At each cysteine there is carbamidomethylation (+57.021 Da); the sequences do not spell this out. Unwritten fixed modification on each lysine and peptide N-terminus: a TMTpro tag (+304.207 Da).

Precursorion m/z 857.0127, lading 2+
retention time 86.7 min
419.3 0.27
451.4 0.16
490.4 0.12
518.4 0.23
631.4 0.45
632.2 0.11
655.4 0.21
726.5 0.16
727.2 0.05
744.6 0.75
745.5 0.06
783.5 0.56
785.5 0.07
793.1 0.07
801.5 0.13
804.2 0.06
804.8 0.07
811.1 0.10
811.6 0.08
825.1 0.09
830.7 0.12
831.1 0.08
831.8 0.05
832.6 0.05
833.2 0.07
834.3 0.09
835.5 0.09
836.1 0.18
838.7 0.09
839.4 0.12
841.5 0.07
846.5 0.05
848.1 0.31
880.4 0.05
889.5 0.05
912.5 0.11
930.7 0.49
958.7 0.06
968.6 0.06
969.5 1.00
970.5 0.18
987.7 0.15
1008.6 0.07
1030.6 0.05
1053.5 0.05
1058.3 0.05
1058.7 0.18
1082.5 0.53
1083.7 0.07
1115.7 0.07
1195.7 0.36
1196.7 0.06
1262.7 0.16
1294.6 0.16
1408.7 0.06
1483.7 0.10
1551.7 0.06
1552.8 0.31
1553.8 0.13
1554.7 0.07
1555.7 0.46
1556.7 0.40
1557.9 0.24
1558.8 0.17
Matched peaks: b1 at 419.3 | y1 at 451.4 | a2 at 490.4 | b2 at 518.4 | b3 at 631.4 | y3 at 655.4 | y4 or b4-H2O at 726.5 | b4 at 744.6 | b4 iso1 at 745.5 | y5 at 783.5 | b5 at 801.5 | precursor-H2O(2+) at 848.1 | y6 at 912.5 | b6 at 930.7 | y7 at 969.5 | b7 at 987.7 | a8 at 1030.6 | b8 at 1058.7 | y8 at 1082.5 | y8 iso1 at 1083.7 | b9 at 1115.7 | y9 at 1195.7 | y9 iso1 at 1196.7 | b10 at 1262.7
Assignment: NVLIGEGAGFK
Probability correct: 99%
Other contenders: none in contention
Calculated mass: 1712.0118 Da | Share of listed intensity explained: 60% | Protein: Medium-chain specific acyl-CoA dehydrogenase, mitochondrial (Acadm, P45952) | Location: 261-271 | Protein's organism: Mus musculus | Neutral mass: 1712.011 Da | Order not fixed by the main ion series: none

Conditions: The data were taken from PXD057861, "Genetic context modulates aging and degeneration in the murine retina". Sample from Mus musculus. Sample conditions: material: retina; mixed conditions: nine mouse strains at 4, 12 and 18 months, both sexes, plus pooled carrier channel. Protease used: trypsin. MS instrument: Orbitrap Eclipse | fragmentation: CID. Fragments were measured at unit resolution, so match them within 0.5 m/z.